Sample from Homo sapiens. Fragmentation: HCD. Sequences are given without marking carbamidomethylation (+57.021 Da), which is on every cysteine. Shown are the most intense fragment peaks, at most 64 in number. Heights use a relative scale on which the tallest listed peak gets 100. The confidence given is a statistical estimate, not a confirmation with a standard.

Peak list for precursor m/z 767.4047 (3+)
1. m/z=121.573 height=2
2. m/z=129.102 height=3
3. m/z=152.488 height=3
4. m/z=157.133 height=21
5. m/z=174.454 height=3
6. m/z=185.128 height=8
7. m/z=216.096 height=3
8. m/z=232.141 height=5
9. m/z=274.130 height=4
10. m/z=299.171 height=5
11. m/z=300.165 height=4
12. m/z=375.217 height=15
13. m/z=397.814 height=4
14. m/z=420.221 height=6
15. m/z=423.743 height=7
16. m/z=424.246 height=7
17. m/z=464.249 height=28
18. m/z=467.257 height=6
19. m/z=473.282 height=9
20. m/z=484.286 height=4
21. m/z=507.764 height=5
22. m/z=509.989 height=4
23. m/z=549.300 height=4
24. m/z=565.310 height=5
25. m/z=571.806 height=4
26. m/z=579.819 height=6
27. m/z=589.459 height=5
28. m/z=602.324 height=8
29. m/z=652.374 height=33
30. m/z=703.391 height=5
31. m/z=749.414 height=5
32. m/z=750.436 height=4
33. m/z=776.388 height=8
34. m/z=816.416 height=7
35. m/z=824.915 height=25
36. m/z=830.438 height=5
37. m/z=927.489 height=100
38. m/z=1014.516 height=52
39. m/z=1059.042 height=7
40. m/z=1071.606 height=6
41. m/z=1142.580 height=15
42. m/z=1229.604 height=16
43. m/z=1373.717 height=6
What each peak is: 232.141 is y2, 473.282 is y4, 602.324 is y5, 830.438 is y7, 927.489 is y8, 464.249 is y8^2+, 1014.516 is y9, 507.764 is y9^2+, 1142.580 is y10, 1229.604 is y11, 776.388 is y14^2+, 824.915 is y15^2+, 185.128 is b2, 299.171 is b3, 484.286 is b5, 652.374 is b7, 375.217 is b8^2+, 423.743 is b9^2+, 1071.606 is b11, 579.819 is b12^2+, 1373.717 is b14, 816.416 is y15-17^2+, 467.257 is b5-17, 157.133 is a2, 216.096 is internal QS, 300.165 is internal NGK, 420.221 is internal PPPQ, 424.246 is b9^2+ iso1
Rank 1: ALNGKPAPPPQSQSPEVEQLGR (secure, 99%)
Modified residues: none
Monoisotopic mass: 2299.1921 Da
Stretches of unproven order: A1-L2, G4-K5, P6-A7, P10-Q11, E16-V17, Q19-L20, G21-R22